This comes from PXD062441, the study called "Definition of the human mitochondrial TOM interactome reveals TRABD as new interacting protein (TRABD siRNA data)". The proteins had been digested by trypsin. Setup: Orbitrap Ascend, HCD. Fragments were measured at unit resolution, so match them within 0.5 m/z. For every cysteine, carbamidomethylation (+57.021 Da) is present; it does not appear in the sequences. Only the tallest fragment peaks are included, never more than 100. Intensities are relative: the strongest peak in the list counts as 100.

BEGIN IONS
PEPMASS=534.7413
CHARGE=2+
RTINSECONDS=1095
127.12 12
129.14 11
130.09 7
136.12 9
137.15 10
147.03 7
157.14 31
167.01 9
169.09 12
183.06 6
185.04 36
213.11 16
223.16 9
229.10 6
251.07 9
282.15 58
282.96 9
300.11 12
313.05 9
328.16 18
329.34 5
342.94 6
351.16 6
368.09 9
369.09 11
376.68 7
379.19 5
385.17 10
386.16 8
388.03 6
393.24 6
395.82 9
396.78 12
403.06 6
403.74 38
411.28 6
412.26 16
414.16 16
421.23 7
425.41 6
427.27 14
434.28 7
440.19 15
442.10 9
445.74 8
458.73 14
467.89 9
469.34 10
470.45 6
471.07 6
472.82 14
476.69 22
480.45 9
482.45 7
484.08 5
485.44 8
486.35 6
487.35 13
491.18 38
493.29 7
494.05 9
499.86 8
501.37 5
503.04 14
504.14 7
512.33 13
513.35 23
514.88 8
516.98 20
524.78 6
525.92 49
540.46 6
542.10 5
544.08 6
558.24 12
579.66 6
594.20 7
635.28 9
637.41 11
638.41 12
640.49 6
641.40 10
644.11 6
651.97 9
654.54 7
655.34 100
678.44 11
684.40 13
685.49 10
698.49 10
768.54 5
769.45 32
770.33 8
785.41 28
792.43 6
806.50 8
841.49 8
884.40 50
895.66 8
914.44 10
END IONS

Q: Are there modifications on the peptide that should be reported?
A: Yep: a heavy SILAC label on R9.

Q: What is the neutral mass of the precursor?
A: 1067.468 Da, found by subtracting 1.00728 from the m/z and multiplying the difference by 2.

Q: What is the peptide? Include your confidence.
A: SPDNPMNQR(+10)
How sure: very strong, 99%
Other possibilities: none in contention

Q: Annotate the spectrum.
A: y5 655.34, b3-H2O 282.15, y7 884.40, p-H2O^2 525.92, y8^2 491.18, y1 or b2 185.04, y6 769.45, a2 157.14, y5^2 328.16, b4 414.16, y3 427.27, y4 558.24, b3 300.11, y6^2 385.17, y2 313.05, y6 13C 770.33, b5-H2O 493.29

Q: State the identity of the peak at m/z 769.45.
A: Peak at m/z 769.45, assigned y6: the last 6 residues (NPMNQR), charge 1+.

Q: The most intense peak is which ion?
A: m/z: 655.34 | Ion: y5 | Description: the last 5 residues (PMNQR), charge 1+